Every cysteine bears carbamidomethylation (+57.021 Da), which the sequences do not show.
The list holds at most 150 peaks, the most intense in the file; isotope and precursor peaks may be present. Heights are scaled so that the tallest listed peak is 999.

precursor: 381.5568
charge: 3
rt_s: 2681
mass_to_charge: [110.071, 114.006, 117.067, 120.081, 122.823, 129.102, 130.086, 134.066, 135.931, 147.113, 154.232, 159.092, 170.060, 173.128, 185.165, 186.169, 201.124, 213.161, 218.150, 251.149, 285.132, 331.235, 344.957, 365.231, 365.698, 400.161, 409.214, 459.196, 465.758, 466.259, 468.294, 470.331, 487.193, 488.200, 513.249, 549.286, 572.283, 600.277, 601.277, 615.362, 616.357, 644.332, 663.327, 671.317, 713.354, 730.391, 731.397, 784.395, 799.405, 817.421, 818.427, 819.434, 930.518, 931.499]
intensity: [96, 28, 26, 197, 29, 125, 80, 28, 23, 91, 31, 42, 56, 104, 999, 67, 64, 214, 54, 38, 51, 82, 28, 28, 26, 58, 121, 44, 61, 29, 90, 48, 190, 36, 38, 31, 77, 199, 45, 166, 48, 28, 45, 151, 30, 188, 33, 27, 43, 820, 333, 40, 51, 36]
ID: IVISDFHLAK
P(correct): 0.99
Alternatives: none in contention
Chemical formula: C54H87N13O14
Calculated monoisotopic mass: 1141.6495 Da
Precursor neutral mass: 1141.649 Da
Fragment matches: 147.113 = y1; 218.150 = y2; 331.235 = y3; 468.294 = y4; 615.362 = y5; 730.391 = y6; 365.698 = y6^2; 817.421 = y7; 409.214 = y7^2; 465.758 = y8^2; 213.161 = b2; 129.102 = y1-H2O; 130.086 = y1-NH3; 201.124 = y2-NH3; 799.405 = y7-H2O; 185.165 = a2; 251.149 = internal HL; 400.161 = internal DFH; 487.193 = internal SDFH; 513.249 = internal DFHL; 110.071 = immonium H; 120.081 = immonium F; 186.169 = a2 isotope; 466.259 = y8^2 isotope; 488.200 = internal SDFH isotope; 731.397 = y6 isotope; 818.427 = y7 isotope; 819.434 = y7 2nd isotope

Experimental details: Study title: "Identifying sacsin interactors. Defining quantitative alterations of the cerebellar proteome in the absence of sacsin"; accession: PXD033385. Organisms in this study: Homo sapiens and Mus musculus. Recorded for this sample: strain: C57BL/6; material: cerebellum; genotype: wild type; extract: whole tissue lysate (8 M urea); method: Orbitrap Exploris 480. Proteolysis was carried out with trypsin. How were the ions fragmented? By HCD.